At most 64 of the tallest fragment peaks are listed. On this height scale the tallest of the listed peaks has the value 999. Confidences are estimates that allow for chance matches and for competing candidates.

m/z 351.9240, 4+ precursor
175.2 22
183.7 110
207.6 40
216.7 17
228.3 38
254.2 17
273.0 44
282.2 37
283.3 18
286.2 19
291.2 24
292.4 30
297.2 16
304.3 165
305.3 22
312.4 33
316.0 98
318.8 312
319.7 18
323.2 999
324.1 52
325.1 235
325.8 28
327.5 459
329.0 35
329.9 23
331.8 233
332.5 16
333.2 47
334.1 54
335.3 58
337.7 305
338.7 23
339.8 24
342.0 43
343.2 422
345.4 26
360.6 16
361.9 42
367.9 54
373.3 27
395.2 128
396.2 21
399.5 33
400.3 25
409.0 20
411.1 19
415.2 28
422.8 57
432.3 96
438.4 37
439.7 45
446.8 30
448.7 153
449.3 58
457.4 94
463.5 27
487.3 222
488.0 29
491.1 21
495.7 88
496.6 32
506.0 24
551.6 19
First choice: ARS[Phospho]PPRVEQER (high)
Elemental formula: C54H94N21O21P | Calculated monoisotopic mass: 1403.6671 Da | Error: -0.1 ppm | Matched intensity: 28% | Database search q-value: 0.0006 | Observed mass: 1403.667 Da | Residues whose order the peaks leave open: A1-R2, P5-E8
Explained peaks: 175.2 = y1 | 228.3 = b2 | 304.3 = y2 | 327.5 = p-H3PO4⁴⁺ | 337.7 = y8³⁺ | 395.2 = b3 | 396.2 = b3+i | 432.3 = y3 | 438.4 = b8-H3PO4²⁺ | 457.4 = y7²⁺ | 487.3 = b8²⁺

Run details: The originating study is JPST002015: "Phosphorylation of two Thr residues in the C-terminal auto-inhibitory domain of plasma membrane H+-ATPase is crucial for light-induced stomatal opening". The sample was prepared from Arabidopsis thaliana. The protease here was trypsin. Acquisition was done on LTQ Orbitrap. The fragment scans are low resolution (about ±0.5 m/z).